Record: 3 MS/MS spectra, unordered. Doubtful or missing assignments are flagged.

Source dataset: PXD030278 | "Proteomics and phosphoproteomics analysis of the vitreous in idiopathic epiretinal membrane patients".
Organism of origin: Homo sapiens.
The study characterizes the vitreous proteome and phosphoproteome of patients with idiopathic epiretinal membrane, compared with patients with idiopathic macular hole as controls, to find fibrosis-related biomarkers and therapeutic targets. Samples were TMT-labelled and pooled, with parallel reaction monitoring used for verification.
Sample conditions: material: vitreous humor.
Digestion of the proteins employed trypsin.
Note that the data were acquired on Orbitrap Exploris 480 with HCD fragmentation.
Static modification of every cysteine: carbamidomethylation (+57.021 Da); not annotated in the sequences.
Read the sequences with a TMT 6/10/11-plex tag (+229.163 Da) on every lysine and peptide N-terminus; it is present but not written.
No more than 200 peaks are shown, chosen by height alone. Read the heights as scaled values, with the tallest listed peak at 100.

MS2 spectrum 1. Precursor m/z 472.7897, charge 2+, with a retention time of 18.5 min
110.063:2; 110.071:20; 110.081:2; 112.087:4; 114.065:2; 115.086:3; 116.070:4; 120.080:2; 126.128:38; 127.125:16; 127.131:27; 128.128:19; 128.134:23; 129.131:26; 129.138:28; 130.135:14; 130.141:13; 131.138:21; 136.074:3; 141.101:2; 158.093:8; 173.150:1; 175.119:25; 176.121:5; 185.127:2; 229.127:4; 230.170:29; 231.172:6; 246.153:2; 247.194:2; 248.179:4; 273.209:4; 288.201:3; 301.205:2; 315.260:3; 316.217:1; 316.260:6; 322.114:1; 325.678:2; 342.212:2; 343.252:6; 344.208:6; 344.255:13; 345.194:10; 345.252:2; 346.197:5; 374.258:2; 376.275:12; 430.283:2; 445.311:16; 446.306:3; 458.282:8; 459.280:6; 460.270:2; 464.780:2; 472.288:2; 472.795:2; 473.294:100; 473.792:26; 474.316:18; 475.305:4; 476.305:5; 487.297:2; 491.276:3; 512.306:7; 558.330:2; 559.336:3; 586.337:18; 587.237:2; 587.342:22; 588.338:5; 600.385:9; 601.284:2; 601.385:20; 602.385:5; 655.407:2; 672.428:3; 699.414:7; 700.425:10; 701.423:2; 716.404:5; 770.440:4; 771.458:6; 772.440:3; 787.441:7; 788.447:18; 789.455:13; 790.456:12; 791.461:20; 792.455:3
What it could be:
#1 DIGAIAR (low, 40%)
#2 DLGALAR (low, 40%)
#3 other (very low, 20%)
The sequence fits with Ile and with Leu.
Matched peaks (top candidate): 112.087 [immonium R-NH3], 126.128 [tag reporter], 127.125 [tag reporter], 127.131 [tag reporter], 128.128 [tag reporter], 128.134 [tag reporter], 129.131 [tag reporter], 129.138 [tag reporter], 130.135 [tag reporter], 130.141 [tag reporter], 131.138 [tag reporter], 158.093 [y1-NH3], 175.119 [y1], 176.121 [y1 iso1], 229.127 [y2-NH3], 230.170 [intact tag], 231.172 [intact tag iso1], 246.153 [y2], 342.212 [y3-NH3], 345.194 [b1], 346.197 [b1 iso1], 430.283 [y4], 458.282 [b2], 487.297 [y5], 586.337 [b4], 600.385 [y6], 699.414 [b5]

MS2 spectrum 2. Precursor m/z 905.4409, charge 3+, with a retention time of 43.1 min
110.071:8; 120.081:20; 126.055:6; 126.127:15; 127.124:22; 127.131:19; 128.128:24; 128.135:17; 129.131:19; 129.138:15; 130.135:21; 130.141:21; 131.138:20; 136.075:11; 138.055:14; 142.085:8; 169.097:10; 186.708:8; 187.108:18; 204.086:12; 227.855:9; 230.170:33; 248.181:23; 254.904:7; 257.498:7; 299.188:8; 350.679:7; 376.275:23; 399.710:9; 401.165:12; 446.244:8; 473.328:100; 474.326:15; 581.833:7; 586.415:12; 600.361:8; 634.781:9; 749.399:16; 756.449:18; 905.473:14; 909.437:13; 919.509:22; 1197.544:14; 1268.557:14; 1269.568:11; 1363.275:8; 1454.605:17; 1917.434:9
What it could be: no reliable match

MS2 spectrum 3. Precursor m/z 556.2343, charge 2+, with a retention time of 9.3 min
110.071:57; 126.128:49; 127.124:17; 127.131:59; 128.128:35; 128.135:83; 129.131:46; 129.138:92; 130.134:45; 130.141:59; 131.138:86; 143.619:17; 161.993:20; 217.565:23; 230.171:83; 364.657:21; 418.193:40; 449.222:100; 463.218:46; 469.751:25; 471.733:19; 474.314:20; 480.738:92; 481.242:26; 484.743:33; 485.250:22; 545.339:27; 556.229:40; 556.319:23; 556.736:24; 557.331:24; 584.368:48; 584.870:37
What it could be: no confident match